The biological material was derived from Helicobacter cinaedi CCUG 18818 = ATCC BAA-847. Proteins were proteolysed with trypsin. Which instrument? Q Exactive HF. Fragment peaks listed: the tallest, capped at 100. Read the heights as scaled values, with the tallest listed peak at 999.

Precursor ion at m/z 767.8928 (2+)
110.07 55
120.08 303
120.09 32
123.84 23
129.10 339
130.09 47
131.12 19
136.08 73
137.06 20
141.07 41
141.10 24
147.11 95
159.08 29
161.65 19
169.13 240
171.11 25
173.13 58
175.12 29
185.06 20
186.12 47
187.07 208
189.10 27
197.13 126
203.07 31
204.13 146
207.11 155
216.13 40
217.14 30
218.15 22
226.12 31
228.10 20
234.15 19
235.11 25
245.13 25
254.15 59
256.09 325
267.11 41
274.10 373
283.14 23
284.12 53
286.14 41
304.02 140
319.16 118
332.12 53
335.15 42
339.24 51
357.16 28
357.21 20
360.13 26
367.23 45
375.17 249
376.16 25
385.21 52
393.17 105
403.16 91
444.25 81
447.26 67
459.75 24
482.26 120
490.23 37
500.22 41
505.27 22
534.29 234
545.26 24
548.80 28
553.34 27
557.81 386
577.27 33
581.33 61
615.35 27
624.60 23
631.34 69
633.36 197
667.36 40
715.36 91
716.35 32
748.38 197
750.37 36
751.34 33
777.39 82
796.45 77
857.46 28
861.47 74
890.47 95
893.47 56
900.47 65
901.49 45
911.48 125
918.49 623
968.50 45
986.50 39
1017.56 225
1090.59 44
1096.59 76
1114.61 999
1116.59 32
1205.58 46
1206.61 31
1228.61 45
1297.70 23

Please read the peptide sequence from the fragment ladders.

Precursor at m/z 767.8928 and 2+, hence neutral mass 1533.771 Da.

y series read C-terminus first; origin at water plus a proton (19.018):
y1 147.11: +128.09 = K
y2 204.13: +57.02 = G
y3 319.16: +115.03 = D
y4 447.26: +128.10 = K
y5 534.29: +87.03 = S
y6 633.36: +99.07 = V
y7 748.38: +115.02 = D
y8 861.47: +113.09 = L/I
y9 918.49: +57.02 = G
y10 1017.56: +99.07 = V
y11 1114.61: +97.05 = P
From the last y ion to the whole peptide (MH+): 420.17 = a gap, left open

The b ions, taken from the N-terminus, build up from a proton (1.007):
b ion 187.07: +186.06 = a gap that could be W, or A + D, or E + G
b ion 274.10: +87.03 = S

From b 274.10, y 1114.61 and the neutral mass: 147.08 = F

These singly charged ions give only part of the sequence: [186.06]SFPVGLDVSKDGK. I and L are not distinguished.

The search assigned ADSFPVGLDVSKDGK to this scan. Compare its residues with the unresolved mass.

AD accounts for the 186.06 gap (calc. 186.064).
The whole peptide comes to 1533.767 Da, against 1533.771 measured.

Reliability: secure
Marked peaks: 120.08 (imm F); 129.10 (y1-H2O); 130.09 (y1-NH3); 147.11 (y1); 159.08 (a2); 169.13 (int(PV-CO)); 171.11 (int(GL)); 185.06 (int(DS-H2O)); 186.12 (y2-H2O); 187.07 (b2); 197.13 (int(PV)); 203.07 (int(DS)); 204.13 (y2); 207.11 (int(SF-CO)); 216.13 (int(SK)); 217.14 (int(FP-CO)); 235.11 (int(SF)); 245.13 (int(FP)); 254.15 (int(PVG)); 256.09 (b3-H2O); 274.10 (b3); 286.14 (int(GLD)); 319.16 (y3); 367.23 (int(PVGL)); 385.21 (int(VGLD)); 403.16 (b4-H2O); 447.26 (y4); 459.75 (y9 2+); 482.26 (int(PVGLD)); 500.22 (b5-H2O); 534.29 (y5); 548.80 (y11-H2O 2+); 557.81 (y11 2+); 581.33 (int(PVGLDV)); 615.35 (y6-H2O); 631.34 (y12 2+); 633.36 (y6); 748.38 (y7); 861.47 (y8); 900.47 (y9-H2O); 918.49 (y9); 1017.56 (y10); 1096.59 (y11-H2O); 1114.61 (y11)